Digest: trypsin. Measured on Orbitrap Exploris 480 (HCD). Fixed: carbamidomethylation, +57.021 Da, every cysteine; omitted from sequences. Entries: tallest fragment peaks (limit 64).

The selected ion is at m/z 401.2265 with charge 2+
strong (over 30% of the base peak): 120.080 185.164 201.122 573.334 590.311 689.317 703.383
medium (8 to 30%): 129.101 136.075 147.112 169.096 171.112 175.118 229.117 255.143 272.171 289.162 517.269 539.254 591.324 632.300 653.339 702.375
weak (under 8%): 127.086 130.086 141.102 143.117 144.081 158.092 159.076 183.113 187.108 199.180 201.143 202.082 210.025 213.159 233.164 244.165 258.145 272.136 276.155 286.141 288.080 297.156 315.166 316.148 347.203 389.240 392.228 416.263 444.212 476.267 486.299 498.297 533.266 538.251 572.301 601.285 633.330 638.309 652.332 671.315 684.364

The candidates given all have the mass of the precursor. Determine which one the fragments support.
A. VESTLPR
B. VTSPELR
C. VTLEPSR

Answer: A
The number of matched b and y ions is 7 for A, 3 for B and 3 for C.

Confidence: 98%
Labelled peaks: y1-NH3 = 158.092, y1 = 175.118, a2 = 201.122, b2 = 229.117, y2-NH3 = 255.143, y2 = 272.171, b3 = 316.148, y4 = 486.299, y5 = 573.334, y6-H2O = 684.364, y6 = 702.375